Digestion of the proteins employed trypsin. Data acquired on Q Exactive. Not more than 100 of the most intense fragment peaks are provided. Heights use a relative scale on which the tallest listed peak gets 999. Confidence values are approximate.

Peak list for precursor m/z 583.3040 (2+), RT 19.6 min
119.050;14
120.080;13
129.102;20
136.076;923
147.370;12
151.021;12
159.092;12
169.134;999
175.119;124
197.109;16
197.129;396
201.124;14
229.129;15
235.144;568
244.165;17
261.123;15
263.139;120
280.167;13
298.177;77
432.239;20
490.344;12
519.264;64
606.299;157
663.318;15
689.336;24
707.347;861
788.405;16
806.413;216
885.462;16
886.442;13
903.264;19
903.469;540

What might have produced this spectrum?
VYPVTSSWAR
Est. probability: 99%

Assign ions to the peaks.
136.076 immonium Y; 159.092 immonium W; 169.134 internal-PV-CO; 175.119 y1; 197.129 internal-PV; 201.124 internal-VT; 229.129 y2-NH3; 235.144 a2; 261.123 internal-YP; 263.139 b2; 280.167 internal-PVT-H2O; 298.177 internal-PVT; 432.239 y3; 519.264 y4; 606.299 y5; 689.336 y6-H2O; 707.347 y6; 788.405 y7-H2O; 806.413 y7; 885.462 y8-H2O; 886.442 y8-NH3; 903.469 y8

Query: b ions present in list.
b2.

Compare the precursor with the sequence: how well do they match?
Since the calculated m/z is 583.3037, the error works out to +0.6 ppm.

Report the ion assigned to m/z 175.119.
m/z: 175.119 | Ion: y1 | Description: the last residue (R), charge 1+